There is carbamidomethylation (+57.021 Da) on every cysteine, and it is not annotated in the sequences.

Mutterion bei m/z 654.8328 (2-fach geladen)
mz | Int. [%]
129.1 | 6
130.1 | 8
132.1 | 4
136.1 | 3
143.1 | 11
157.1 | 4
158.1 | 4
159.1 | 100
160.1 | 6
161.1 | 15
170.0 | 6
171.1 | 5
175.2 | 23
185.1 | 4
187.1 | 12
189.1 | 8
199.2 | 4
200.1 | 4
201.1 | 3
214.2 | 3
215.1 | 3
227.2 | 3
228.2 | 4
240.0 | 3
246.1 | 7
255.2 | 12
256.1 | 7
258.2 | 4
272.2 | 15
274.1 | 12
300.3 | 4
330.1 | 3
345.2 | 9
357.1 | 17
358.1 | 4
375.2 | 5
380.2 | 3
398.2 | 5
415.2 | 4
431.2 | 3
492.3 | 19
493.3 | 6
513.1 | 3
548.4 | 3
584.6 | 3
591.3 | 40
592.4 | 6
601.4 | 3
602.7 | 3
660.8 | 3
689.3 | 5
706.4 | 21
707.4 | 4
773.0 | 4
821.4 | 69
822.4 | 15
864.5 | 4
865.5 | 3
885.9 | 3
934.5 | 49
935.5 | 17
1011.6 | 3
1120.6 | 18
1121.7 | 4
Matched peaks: 175.2 [y1 +R] | 274.1 [y2 +V] | 345.2 [y3 +A] | 492.3 [y4 +F] | 591.3 [y5 +V] | 706.4 [y6 +D] | 821.4 [y7 +D] | 934.5 [y8 +L] | 1120.6 [y9 +W] | 189.1 [b2 +TS] | 375.2 [b3 +W] | 157.1 [y1-H2O] | 689.3 [y6-NH3] | 357.1 [b3-H2O] | 161.1 [a2] | 159.1 [imm. W] | 358.1 [b3-H2O isotope] | 493.3 [y4 isotope] | 592.4 [y5 isotope] | 707.4 [y6 isotope] | 822.4 [y7 isotope] | 935.5 [y8 isotope] | 1121.7 [y9 isotope]
Candidate peptides:
1) TSWLDDVFAVR (99%)
Chemical formula: C60H89N15O18; Calculated mass: 1307.6510 Da; Precursor error: +0.0 ppm; Share of listed intensity explained: 71%; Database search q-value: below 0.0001; Observed mass: 1307.651 Da; Order not shown by the fragments: T1-S2

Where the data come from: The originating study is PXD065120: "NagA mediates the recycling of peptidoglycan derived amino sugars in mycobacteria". Organism: Mycolicibacterium smegmatis. Recorded for this sample: material: whole cells; medium: Middlebrook 7H9; time: mid-exponential phase (OD600 0.8); genotype: wild type. The digestion used trypsin. MS/MS acquired on Orbitrap Fusion. Fragment m/z values are accurate only to about 0.5.